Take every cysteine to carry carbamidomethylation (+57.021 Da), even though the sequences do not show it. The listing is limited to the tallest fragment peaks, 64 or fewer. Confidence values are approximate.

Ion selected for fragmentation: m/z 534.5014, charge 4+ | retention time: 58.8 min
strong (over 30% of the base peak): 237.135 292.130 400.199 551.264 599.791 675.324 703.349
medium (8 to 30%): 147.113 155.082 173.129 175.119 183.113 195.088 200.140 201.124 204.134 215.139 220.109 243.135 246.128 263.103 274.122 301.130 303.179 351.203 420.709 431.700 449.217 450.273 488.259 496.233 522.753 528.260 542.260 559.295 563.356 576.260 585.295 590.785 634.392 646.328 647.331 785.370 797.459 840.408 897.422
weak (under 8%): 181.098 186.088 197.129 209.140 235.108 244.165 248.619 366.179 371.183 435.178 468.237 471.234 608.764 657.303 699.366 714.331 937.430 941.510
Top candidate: VHYAGFFDPGFGHGSAGQGAR
Match confidence: near certain
Other contenders: none
Elemental formula: C97H131N29O27 | Share of listed intensity explained: 65% | Bonds covered: 17 of 20 | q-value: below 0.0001 | Source protein: 2-deoxycytidine 5-triphosphate deaminase (Pden_1865, A1B368) | Residues: 285-305 | Order taken from the database: V1-H2, G17-Q18, G19-A20
Identified fragments:
int(PG) 155.082
y(1) 175.119
int(GH) 195.088
a(2) 209.140
int(YA) 235.108
b(2) 237.135
int(FD) 263.103
int(YAG) 292.130
int(HY) 301.130
y(3) 303.179
b(3) 400.199
y(9)++ 420.709
y(10)++ 449.217
b(4) 471.234
y(5) 488.259
int(PGFGH) 496.233
y(11)++ 522.753
b(5) 528.260
y(12)++ 551.264
y(6) 559.295
y(13)-H2O++ 590.785
y(13)++ 599.791
y(7) 646.328
a(6) 647.331
y(14)++ 657.303
b(6) 675.324
y(8) 703.349
y(9) 840.408
y(10) 897.422
b(8) 937.430
Likely also present: AGGSYAIVFGK, 2+, precursor 535.29. Ions: y(1) 147.113, b(3) 186.088, y(2) 204.134, y(3) 351.203, y(4) 450.273, y(5) 563.356, y(6) 634.392, y(7) 797.459, y(9) 941.510

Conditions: The analysed material came from Paracoccus denitrificans PD1222. Sample details: strain: PD1222; material: cells; time: mid-exponential phase; extract: SDS lysate, tryptic peptides (SP3). Peptides were produced with trypsin as the protease. The instrument was Q Exactive.